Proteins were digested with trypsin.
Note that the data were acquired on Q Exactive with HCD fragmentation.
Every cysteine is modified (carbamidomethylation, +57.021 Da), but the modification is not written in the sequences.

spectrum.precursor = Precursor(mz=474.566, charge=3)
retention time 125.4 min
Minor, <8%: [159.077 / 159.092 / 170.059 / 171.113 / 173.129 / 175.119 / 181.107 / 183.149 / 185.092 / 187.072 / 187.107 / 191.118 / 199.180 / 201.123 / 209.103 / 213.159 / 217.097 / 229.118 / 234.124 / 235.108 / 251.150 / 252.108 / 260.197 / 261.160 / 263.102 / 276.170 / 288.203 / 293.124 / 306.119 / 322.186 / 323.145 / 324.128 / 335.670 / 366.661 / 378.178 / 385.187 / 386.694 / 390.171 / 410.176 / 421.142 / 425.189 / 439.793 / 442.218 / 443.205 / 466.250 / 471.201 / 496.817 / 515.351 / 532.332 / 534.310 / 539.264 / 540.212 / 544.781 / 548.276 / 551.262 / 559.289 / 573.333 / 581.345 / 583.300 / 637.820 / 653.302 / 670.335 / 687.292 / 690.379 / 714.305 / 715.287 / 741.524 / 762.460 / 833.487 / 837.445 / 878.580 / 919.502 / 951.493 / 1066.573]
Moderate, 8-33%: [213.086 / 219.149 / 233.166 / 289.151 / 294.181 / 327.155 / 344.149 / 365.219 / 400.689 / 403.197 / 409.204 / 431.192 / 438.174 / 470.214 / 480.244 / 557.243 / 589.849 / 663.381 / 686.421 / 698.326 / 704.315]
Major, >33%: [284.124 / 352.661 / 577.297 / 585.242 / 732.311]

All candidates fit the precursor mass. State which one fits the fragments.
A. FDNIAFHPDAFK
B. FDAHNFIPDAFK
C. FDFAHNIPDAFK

Select B (FDAHNFIPDAFK). For the b and y ions, the match counts are 7 for A, 16 for B and 11 for C.

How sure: 0.99
Annotation:
  159.077 int(DA-CO)
  181.107 int(AH-CO)
  185.092 int(PD-CO)
  187.072 int(DA)
  209.103 int(AH)
  213.086 int(PD)
  233.166 int(FI-CO)
  235.108 a2
  252.108 int(HN)
  261.160 int(FI)
  263.102 b2
  276.170 y2-H2O
  284.124 int(PDA)
  289.151 y5++
  293.124 b5++
  294.181 y2
  323.145 int(AHN)
  324.128 int(DAH)
  365.219 y3
  366.661 b6++
  431.192 int(PDAF)
  438.174 int(DAHN)
  443.205 a4
  470.214 int(AHNF)
  471.201 b4
  480.244 y4
  544.781 y9++
  557.243 a5
  559.289 y5-H2O
  577.297 y5
  585.242 b5
  637.820 y11++
  690.379 y6
  704.315 a6
  714.305 b6-H2O
  715.287 b6-NH3
  732.311 b6
  837.445 y7
  951.493 y8